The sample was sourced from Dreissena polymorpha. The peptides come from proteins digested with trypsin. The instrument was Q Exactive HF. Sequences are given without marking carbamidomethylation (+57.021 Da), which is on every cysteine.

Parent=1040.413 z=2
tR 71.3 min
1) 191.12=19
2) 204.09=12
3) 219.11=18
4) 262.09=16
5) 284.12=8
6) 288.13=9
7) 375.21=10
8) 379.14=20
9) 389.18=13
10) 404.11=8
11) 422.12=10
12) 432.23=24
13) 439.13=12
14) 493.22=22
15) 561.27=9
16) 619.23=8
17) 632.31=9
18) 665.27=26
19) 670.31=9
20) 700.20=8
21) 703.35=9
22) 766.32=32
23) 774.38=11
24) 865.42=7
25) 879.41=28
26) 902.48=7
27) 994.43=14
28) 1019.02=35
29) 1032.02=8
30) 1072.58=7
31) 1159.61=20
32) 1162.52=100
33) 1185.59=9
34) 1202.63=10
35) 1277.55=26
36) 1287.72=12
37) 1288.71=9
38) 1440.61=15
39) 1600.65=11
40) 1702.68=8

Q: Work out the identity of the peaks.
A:
a2: 191.12
b2: 219.11
int(CT): 262.09
int(DPA): 284.12
b3: 379.14
int(CTC-H2O): 404.11
int(CTC): 422.12
int(CYD): 439.13
y3: 493.22
y5: 665.27
y6: 766.32
y7: 879.41
y8: 994.43
y10: 1162.52
y11: 1277.55
y12: 1440.61
y13: 1600.65

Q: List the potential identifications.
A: AFCTCYDPADITGDCWK (prob. 99%)

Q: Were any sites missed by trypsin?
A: Missed cleavages: none.

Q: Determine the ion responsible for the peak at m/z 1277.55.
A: m/z 1277.55 is due to y11, that is, the last 11 residues (DPADITGDCWK), charge 1+.